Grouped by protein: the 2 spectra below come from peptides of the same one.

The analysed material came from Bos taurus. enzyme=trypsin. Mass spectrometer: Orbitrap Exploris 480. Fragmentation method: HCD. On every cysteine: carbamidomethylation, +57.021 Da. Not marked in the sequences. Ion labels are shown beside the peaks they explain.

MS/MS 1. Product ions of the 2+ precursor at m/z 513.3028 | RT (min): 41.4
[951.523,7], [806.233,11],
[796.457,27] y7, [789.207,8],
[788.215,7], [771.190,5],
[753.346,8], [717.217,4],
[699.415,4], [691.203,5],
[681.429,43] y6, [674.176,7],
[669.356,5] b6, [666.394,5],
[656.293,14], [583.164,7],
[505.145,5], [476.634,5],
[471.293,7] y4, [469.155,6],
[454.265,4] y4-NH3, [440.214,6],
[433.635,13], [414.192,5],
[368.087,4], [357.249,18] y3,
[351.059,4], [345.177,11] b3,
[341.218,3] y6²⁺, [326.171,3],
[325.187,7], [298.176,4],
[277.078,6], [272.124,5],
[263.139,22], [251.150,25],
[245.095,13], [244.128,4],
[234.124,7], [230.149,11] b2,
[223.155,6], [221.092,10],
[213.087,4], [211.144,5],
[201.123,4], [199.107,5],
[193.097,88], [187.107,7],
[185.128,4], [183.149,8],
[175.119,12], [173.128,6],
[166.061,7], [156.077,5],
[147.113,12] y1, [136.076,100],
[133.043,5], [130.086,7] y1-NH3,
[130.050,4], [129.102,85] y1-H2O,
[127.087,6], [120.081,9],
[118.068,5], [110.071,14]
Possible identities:
1. TKDPLNPIK	0.98

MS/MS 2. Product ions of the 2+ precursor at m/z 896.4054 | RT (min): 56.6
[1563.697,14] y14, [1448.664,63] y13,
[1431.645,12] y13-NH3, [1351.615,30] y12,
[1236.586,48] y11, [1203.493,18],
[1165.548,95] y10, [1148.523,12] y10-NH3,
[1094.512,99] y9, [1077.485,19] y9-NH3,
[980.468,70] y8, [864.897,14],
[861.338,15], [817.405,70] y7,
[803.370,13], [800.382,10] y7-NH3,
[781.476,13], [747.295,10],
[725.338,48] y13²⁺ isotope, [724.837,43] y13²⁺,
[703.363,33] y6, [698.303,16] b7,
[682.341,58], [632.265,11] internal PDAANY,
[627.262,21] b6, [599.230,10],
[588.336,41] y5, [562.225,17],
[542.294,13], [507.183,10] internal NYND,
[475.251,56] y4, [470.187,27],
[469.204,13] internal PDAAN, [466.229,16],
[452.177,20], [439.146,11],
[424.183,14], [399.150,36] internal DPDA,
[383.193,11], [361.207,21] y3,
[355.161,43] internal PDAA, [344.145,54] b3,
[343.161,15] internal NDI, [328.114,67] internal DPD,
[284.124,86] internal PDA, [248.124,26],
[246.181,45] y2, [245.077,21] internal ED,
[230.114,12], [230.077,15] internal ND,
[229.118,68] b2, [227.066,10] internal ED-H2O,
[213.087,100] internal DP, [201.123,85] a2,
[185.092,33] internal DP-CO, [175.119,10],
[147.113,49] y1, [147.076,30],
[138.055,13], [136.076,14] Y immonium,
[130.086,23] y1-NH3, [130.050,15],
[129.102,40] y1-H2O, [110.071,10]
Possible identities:
1. VEDPDAANYNDINDVK	0.99

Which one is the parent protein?
Inorganic pyrophosphatase (PPA1, P37980).

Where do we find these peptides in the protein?
TKDPLNPIK (62-70), VEDPDAANYNDINDVK (161-176).

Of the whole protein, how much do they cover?
The peptides cover 25 of the 289 residues, i.e. 9%.